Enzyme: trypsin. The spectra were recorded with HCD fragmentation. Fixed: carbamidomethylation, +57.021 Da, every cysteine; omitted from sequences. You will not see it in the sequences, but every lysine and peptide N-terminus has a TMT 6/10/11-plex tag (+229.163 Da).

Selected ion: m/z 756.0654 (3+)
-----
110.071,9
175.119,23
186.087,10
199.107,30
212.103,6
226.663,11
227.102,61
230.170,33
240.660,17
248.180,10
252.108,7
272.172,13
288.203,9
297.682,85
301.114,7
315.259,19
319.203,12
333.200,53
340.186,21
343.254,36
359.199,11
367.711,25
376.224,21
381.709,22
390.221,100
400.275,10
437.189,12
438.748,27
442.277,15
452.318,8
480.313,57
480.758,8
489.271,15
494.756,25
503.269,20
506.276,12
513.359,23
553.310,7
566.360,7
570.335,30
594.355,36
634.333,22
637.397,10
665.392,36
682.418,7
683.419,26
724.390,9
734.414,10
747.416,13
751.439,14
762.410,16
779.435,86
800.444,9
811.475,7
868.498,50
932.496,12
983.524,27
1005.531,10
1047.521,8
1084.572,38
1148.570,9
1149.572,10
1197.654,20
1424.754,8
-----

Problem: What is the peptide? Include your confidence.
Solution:
1. IHNANPELTDGQIQAM[+15.9949]LR (99%)

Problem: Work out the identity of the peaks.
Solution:
- 175.119: y1 +R
- 288.203: y2 +L
- 506.276: y4 +AM[+15.9949]
- 634.333: y5 +Q
- 747.416: y6 +I
- 932.496: y8 +GQ
- 1047.521: y9 +D
- 1148.570: y10 +T
- 343.254: b1 +I
- 480.313: b2 +H
- 240.660: b2^2
- 594.355: b3 +N
- 297.682: b3^2
- 665.392: b4 +A
- 333.200: b4^2
- 779.435: b5 +N
- 390.221: b5^2
- 438.748: b6^2 +P
- 1005.531: b7 +E
- 503.269: b7^2
- 442.277: y4-64
- 570.335: y5-64
- 683.419: y6-64
- 811.475: y7-64
- 868.498: y8-64
- 983.524: y9-64
- 1084.572: y10-64
- 1197.654: y11-64
- 762.410: b5-17
- 381.709: b5-17^2
- 494.756: b7-17^2
- 315.259: a1
- 452.318: a2
- 566.360: a3
- 637.397: a4
- 751.439: a5
- 186.087: internal NA
- 199.107: internal PE-28
- 212.103: internal NP
- 227.102: internal PE
- 252.108: internal HN
- 301.114: internal DGQ
- 340.186: internal PEL
- 437.189: internal HNAN
- 110.071: immonium H
- 230.170: whole tag
- 1149.572: y10 isotope

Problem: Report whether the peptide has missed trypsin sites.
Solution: The peptide contains none.

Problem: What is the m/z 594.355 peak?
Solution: m/z 594.355 corresponds to b3, i.e. the first 3 residues (IHN), charge 1+.

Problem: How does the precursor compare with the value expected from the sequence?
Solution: That is an error of +0.2 ppm, since the calculated m/z is 756.0652.

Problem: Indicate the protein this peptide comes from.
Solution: Acetyl-CoA carboxylase 1 (ACACA, Q13085, Homo sapiens), residues 2232 to 2249 (not unique: other genes encoding it, 1).